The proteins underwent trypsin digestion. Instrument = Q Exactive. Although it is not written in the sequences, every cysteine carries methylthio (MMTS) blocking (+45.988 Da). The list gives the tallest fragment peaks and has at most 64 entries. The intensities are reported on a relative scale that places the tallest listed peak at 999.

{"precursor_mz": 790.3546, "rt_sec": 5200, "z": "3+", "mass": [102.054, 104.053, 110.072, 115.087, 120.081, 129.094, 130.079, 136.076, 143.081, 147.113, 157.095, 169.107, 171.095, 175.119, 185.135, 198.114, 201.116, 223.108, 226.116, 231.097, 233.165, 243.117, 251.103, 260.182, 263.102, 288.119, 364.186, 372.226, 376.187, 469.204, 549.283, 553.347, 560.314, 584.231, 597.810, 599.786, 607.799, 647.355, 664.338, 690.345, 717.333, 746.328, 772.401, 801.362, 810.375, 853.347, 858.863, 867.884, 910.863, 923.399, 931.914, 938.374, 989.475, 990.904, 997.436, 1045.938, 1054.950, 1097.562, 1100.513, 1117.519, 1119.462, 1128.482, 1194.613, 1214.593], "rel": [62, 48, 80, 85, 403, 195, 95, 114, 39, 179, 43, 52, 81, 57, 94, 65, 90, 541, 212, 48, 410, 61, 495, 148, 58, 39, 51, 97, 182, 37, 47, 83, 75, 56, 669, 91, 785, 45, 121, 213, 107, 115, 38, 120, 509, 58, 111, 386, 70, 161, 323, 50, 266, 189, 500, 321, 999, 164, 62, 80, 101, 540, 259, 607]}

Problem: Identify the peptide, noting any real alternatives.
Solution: IFDMQDWTQEDERDRDAAK
Confidence: 0.99

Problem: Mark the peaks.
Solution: y17++ 1054.95 | y18++ 1128.48 | y13++ 810.38 | y16++ 997.44 | a2 233.17 | F immonium 120.08 | y14++ 867.88 | y15++ 931.91 | y17-H2O++ 1045.94 | b3 376.19 | y1 147.11 | y15-NH3++ 923.40 | y13-H2O++ 801.36 | y12++ 717.33 | internal AA-CO 115.09 | y5 560.31 | E immonium 102.05 | internal FD 263.10 | M immonium 104.05 | internal AA 143.08

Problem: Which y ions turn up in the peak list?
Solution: y1, y5, y12, y13, y14, y15, y16, y17 and y18.

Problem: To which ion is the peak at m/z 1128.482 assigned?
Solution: It is y18++ at m/z 1128.482: the last 18 residues (FDMQDWTQEDERDRDAAK), charge 2+.